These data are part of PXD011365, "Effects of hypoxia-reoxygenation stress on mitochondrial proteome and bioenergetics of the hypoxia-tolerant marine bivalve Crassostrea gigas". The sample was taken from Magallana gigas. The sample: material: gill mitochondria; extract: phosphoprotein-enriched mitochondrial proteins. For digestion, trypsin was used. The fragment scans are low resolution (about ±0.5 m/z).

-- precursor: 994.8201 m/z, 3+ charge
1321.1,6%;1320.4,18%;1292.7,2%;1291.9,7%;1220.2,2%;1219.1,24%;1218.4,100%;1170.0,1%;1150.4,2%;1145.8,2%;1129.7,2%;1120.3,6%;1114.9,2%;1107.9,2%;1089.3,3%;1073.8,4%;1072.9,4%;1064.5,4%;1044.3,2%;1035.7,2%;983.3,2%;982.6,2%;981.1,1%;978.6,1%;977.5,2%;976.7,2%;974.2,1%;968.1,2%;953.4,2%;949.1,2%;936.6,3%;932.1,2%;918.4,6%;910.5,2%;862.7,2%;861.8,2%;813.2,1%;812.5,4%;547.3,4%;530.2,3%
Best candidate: DNLGFPVTDWLYSTFNYSHPPLLER picked at isotope +1 (confidence 0.65) or DNLGFPVTDWLYSTFN(+0.98)YSHPPLLER (confidence 0.20)
Precursor neutral mass: 2981.438 Da (M+1 peak)
Peaks accounted for, taking the likeliest candidate: 547.3 -> b5, 918.4 -> y23+++, 1120.3 -> y18++, 1129.7 -> b19++, 1145.8 -> b10, 1218.4 -> y20++, 1291.9 -> y21++, 1320.4 -> y22++